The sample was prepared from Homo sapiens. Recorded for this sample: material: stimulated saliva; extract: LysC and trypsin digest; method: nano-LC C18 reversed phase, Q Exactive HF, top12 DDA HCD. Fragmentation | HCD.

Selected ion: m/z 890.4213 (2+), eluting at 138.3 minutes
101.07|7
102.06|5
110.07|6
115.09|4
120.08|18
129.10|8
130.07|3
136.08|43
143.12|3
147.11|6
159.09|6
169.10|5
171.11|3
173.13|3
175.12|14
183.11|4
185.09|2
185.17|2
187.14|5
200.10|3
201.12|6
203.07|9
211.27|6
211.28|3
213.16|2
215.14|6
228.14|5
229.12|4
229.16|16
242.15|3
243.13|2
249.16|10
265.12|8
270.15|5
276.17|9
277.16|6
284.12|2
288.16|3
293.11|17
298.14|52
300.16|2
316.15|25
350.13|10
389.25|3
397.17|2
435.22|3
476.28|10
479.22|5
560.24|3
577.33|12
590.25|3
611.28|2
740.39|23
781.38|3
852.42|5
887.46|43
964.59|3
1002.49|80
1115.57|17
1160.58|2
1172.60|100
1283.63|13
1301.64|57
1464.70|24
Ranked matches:
- DSLYEGIDFYTSITR: probable, 90%
PTMs: none
Explained intensity: 85%
Peaks accounted for: y10 (1172.60), y8 (1002.49), y11 (1301.64), b3-H2O (298.14), y7 (887.46), imm Y (136.08), b3 (316.15), y12 (1464.70), y6 (740.39), imm F (120.08), int. YE (293.11), y9 (1115.57), y1 (175.12), y11-H2O (1283.63), y5 (577.33), int. YEG (350.13), int. LY-CO (249.16), y4 (476.28), y2 (276.17), b2 (203.07), int. YT (265.12), int. SL (201.12), int. IT (215.14), int. LY (277.16), int. IT-CO (187.14), b4 (479.22), imm E (102.06), int. ID (229.12), int. SL-H2O (183.11), a3 (288.16), int. GI-CO (143.12), int. GI (171.11), int. SL-CO (173.13), b5-H2O (590.25), y3 (389.25), int. EGI (300.16)